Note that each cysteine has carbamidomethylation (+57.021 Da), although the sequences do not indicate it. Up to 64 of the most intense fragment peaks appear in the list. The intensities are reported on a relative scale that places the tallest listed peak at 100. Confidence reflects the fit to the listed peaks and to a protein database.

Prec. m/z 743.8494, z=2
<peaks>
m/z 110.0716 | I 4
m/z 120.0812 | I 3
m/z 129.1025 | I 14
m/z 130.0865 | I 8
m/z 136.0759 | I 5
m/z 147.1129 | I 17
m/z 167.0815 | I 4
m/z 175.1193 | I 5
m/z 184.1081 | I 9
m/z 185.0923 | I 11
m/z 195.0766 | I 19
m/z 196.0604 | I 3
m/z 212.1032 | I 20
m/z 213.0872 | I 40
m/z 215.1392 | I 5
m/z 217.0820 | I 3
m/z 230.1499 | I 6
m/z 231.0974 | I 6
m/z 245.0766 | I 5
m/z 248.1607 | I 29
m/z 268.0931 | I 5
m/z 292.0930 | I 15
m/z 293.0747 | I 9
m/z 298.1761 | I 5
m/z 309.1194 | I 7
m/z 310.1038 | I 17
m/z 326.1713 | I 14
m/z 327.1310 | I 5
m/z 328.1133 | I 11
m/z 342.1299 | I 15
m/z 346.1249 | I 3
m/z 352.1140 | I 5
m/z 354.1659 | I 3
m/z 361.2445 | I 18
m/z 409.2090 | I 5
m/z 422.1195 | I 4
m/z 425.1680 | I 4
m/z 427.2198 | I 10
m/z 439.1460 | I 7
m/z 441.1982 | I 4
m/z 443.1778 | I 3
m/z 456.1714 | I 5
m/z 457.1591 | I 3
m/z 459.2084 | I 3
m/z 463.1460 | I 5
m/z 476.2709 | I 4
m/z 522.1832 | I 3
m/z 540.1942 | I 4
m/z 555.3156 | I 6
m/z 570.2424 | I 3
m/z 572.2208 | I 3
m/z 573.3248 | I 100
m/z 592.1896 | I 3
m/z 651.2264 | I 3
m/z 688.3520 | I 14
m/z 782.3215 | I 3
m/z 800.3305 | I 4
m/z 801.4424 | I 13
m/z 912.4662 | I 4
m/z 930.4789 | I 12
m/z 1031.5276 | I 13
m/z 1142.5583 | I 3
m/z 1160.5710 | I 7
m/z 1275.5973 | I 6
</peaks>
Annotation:
- y1, 147.1129
- y2, 248.1607
- y3, 361.2445
- y4, 476.2709
- y5, 573.3248
- y6, 688.3520
- y7, 801.4424
- y8, 930.4789
- y9, 1031.5276
- y10, 1160.5710
- y11, 1275.5973
- b2, 212.1032
- b3, 327.1310
- b4, 456.1714
- y1-H2O, 129.1025
- y1-NH3, 130.0865
- y2-H2O, 230.1499
- y5-H2O, 555.3156
- y8-H2O, 912.4662
- y10-H2O, 1142.5583
- b2-NH3, 195.0766
- b3-H2O, 309.1194
- b3-NH3, 310.1038
- b4-NH3, 439.1460
- b5-NH3, 540.1942
- b7-NH3, 782.3215
- a2, 184.1081
- internal-PD-CO, 185.0923
- internal-PD, 213.0872
- internal-IT, 215.1392
- internal-DE-CO, 217.0820
- internal-ET, 231.0974
- internal-DE, 245.0766
- internal-LDP, 326.1713
- internal-DPD, 328.1133
- internal-PDE, 342.1299
- internal-DET, 346.1249
- internal-PDIT, 427.2198
- internal-LDPD, 441.1982
- internal-PDET, 443.1778
- internal-TELD, 459.2084
- internal-PDETE, 572.2208
Likeliest peptide: NPDETELDPDITK (prob. 0.99)
Modifications: none
Explained intensity: 83%
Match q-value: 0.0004

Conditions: Species listed for the study: Spodoptera frugiperda and Trichoplusia ni. Sample details: strain: Sf21; material: cells; extract: tryptic peptides, high pH reversed-phase prefractionated; method: MaxQuant Andromeda peak list, HCD FTMS. Protease used: trypsin. Where isotope peaks gave a fragment's charge, it was converted to its singly charged m/z.